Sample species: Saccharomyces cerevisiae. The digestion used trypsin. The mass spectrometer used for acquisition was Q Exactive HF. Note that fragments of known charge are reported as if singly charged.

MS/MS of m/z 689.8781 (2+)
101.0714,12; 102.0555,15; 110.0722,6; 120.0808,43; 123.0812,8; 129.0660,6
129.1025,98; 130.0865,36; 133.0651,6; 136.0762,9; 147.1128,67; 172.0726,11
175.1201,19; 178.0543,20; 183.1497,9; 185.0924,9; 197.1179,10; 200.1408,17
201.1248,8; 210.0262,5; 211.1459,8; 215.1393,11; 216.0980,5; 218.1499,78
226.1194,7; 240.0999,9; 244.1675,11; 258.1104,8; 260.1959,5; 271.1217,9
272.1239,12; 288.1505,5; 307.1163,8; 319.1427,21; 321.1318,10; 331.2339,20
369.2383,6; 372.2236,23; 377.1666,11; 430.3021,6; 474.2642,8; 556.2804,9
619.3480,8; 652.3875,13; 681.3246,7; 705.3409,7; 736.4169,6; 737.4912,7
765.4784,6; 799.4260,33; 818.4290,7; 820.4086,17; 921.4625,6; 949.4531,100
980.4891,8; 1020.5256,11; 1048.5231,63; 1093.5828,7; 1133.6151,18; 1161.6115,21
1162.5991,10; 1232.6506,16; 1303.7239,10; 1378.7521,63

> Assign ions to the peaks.
949.4531 (b8) | 129.1025 (y1-H2O) | 218.1499 (y2) | 147.1128 (y1) | 1378.7521 (precursor) | 1048.5231 (b9) | 120.0808 (imm(F)) | 130.0865 (y1-NH3) | 1161.6115 (b10) | 331.2339 (y3) | 1133.6151 (a10) | 820.4086 (b7) | 200.1408 (y2-H2O) | 1232.6506 (b11) | 102.0555 (imm(E)) | 1020.5256 (a9) | 271.1217 (b2-NH3) | 201.1248 (y2-NH3) | 619.3480 (b5) | 921.4625 (a8) | 430.3021 (y4) | 288.1505 (b2)

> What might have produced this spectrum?
MRIFASNEVIAK (confidence 0.99)

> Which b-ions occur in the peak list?
b2, b5, b7, b8, b9, b10 and b11.

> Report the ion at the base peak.
For m/z 949.4531, the assignment is b8: the first 8 residues (MRIFASNE), charge 1+.